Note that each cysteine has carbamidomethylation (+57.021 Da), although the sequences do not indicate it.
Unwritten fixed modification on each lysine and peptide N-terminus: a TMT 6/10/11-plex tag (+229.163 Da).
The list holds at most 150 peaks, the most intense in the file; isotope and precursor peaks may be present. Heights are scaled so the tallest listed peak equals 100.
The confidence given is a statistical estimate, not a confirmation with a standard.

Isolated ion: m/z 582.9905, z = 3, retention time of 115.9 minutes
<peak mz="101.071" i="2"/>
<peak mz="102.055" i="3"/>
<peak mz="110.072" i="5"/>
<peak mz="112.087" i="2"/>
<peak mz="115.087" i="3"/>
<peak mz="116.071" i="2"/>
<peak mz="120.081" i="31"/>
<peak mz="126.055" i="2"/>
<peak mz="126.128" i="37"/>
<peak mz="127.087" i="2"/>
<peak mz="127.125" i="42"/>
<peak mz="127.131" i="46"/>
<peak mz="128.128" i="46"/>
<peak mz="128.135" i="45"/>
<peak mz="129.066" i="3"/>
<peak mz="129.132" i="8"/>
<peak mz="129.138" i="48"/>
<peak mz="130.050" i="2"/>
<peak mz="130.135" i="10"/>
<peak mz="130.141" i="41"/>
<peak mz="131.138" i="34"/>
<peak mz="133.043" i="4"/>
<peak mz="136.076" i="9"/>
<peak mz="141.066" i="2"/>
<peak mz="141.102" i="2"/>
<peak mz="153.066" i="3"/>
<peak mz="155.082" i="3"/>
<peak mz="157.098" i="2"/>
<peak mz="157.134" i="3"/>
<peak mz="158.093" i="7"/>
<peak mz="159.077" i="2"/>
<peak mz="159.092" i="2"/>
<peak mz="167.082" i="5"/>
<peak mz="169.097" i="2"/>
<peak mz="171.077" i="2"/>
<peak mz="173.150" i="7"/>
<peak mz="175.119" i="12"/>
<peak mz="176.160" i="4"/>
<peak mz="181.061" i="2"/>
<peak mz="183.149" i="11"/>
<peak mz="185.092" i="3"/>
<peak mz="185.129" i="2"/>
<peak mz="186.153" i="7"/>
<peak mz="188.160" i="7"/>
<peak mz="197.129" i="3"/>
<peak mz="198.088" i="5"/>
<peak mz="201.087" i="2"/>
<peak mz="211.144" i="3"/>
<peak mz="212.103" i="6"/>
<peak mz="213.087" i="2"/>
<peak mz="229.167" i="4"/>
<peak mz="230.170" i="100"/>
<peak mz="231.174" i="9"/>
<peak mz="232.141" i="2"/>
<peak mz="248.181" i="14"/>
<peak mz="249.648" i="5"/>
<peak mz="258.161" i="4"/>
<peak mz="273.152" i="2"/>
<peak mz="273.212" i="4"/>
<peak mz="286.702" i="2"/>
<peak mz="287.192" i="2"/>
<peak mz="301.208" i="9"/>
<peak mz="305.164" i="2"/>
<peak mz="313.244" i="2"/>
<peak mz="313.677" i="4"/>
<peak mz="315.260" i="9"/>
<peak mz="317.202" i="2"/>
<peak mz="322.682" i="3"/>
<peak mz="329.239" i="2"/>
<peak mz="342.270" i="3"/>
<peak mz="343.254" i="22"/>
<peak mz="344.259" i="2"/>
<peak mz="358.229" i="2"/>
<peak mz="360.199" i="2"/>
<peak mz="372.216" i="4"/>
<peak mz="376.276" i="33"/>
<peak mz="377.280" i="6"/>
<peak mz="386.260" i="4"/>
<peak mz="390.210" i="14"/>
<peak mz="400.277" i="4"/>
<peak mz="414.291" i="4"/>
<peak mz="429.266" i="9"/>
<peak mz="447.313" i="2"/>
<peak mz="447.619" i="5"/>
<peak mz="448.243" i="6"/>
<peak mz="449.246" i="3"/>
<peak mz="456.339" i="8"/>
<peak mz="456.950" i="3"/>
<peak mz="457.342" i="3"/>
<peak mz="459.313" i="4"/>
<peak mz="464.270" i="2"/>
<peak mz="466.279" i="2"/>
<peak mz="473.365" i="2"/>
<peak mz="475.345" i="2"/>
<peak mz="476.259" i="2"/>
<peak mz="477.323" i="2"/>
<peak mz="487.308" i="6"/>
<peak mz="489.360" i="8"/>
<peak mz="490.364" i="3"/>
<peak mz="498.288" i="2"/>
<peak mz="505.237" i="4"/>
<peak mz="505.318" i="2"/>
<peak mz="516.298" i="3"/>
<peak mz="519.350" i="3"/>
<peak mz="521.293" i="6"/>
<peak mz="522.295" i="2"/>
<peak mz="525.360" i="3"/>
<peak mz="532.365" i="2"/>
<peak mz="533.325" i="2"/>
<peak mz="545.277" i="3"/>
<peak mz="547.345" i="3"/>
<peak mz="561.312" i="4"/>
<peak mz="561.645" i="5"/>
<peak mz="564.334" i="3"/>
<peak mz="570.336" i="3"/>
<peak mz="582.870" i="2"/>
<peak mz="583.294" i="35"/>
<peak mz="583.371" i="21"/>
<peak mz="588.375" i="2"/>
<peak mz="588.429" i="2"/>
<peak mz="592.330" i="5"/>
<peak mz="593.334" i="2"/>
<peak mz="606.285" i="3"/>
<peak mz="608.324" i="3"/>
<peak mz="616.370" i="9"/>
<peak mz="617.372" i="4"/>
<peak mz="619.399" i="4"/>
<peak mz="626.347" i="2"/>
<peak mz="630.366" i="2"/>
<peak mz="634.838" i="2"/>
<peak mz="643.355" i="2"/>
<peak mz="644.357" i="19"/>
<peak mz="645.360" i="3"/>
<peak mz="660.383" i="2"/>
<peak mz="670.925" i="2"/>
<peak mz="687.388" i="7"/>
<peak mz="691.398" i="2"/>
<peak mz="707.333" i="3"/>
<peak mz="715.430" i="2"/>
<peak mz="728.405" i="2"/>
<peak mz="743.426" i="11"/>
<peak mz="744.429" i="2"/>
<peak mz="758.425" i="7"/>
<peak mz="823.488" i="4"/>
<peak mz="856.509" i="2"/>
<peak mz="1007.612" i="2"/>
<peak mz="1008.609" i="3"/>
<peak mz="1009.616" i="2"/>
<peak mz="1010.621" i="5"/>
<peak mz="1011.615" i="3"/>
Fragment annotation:
101.07 → Imm-Q
112.09 → Imm-R-NH3
126.13 → reporter ion
127.13 → reporter ion
127.13 → reporter ion
128.13 → reporter ion
128.14 → reporter ion
129.13 → reporter ion
129.14 → reporter ion
130.14 → reporter ion
130.14 → reporter ion
131.14 → reporter ion
158.09 → y1-NH3
175.12 → y1
230.17 → tag ion
231.17 → tag ion M+1
232.14 → y2
273.21 → a1
301.21 → b1
390.21 → y4
429.27 → b2
498.29 → b3-H2O
505.24 → y5
516.30 → b3
606.29 → y6
626.35 → b4-H2O
644.36 → b4
645.36 → b4 M+1
707.33 → y7
715.43 → a5
743.43 → b5
744.43 → b5 M+1
856.51 → b6
Likeliest peptide: AQSQVLALTTDASGR
ID confidence: 99%
Other candidates: none
Elemental formula: C70[13C]4H128N21[15N]O26
Mass error: +1.3 ppm
Bonds covered: 12 of 14
Order not fixed by the main ion series: A7-L8, A12-S13

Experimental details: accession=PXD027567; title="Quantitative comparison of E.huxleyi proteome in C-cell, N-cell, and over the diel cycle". Source organism: Emiliania huxleyi. Digestion was done with trypsin. Measured on Q Exactive HF (HCD).